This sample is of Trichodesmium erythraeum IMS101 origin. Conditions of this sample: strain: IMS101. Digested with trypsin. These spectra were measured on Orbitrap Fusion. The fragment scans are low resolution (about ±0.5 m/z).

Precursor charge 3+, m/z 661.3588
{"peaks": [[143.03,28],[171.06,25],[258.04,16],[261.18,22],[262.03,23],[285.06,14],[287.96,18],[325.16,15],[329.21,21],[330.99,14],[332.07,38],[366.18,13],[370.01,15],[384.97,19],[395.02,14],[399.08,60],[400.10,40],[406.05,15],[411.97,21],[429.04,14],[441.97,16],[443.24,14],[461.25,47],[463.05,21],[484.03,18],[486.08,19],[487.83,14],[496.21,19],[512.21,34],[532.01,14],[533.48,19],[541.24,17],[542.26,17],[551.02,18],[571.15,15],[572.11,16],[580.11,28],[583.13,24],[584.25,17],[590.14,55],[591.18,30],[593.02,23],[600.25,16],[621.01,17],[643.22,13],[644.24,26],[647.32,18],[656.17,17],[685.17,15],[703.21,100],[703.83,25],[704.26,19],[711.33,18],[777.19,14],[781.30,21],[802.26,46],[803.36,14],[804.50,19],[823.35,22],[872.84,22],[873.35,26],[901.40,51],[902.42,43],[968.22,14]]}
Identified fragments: 143.03 -> a2 | 171.06 -> b2 | 258.04 -> b3 | 261.18 -> y3 | 332.07 -> y4 | 461.25 -> y5 | 541.24 -> b5 or b11++ | 572.11 -> y12++ or y6-H2O | 590.14 -> y6 | 656.17 -> b6 | 703.21 -> y7 | 802.26 -> y8 | 803.36 -> y8 13C | 901.40 -> y9
Shortlist:
#1 GLSPWDIAAGIVVLEEAGGK (0.99)
Mass error: +1.3 ppm
Matched intensity: 32%
Backbone bonds with an ion: 10 of 19
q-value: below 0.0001
From protein: Inositol-1-monophosphatase (Tery_0756, Q117Z0)
Position in protein: 211-230
Taxon: Trichodesmium erythraeum